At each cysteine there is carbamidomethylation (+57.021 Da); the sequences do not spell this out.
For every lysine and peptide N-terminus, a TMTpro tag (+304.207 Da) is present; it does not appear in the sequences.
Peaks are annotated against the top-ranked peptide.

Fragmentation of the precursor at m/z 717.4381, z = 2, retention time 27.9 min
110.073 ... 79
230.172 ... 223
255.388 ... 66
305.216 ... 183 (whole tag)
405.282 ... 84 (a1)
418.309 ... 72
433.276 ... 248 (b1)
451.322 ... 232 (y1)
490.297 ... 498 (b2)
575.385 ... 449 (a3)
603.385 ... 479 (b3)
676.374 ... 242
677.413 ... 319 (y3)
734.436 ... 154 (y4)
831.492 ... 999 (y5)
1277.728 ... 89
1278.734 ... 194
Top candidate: QGLPGPEK
Conf.: 99%
Runners-up: nothing close
Mods: only the fixed ones; Formula: C52[13C]14H110N12[15N]4O18; Calculated mass: 1432.8535 Da; Matched intensity: 79%; Backbone bonds with an ion: 6 of 7; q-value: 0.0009; Protein match: SH3 and multiple ankyrin repeat domains protein 3 (Shank3, Q4ACU6); Protein's organism: Mus musculus

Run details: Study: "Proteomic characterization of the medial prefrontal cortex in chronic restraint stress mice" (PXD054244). The sample was sourced from Mus musculus. Recorded for this sample: material: medial prefrontal cortex. Proteolysis: trypsin. Mass spectrometer used: Orbitrap Fusion Lumos.